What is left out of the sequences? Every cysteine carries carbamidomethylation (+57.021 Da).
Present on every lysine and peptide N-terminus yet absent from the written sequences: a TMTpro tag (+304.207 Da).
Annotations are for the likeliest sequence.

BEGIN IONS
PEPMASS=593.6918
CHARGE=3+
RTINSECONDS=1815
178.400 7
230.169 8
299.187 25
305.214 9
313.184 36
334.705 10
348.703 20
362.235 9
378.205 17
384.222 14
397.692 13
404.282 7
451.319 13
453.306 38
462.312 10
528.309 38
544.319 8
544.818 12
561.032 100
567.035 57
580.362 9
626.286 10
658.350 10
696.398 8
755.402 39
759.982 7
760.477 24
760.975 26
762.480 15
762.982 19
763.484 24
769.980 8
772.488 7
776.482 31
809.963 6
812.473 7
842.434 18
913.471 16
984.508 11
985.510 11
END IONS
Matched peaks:
cleaved tag 305.214
b1 404.282
y1 451.319
b3-H3PO4^2 453.306
p-H3PO4^3 561.032
y2 580.362
y4 776.482
Hits:
1. VKS[+79.9663]PVEK, secure, 98%
Formula: C59[13C]21H139N12[15N]6O23P
Calculated mass: 1778.0525 Da
Explained intensity: 27%
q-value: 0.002
Protein's organism: Homo sapiens
Measured neutral mass: 1778.054 Da
Residues the ladder does not order: K2-S3, P4-V5

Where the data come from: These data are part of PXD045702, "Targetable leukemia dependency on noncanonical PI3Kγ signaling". Organism: Homo sapiens. The sample: extract: phosphopeptide enrichment (Fe-NTA). Digested with trypsin. Tandem mass spectra were obtained on Orbitrap Fusion Lumos by means of HCD fragmentation.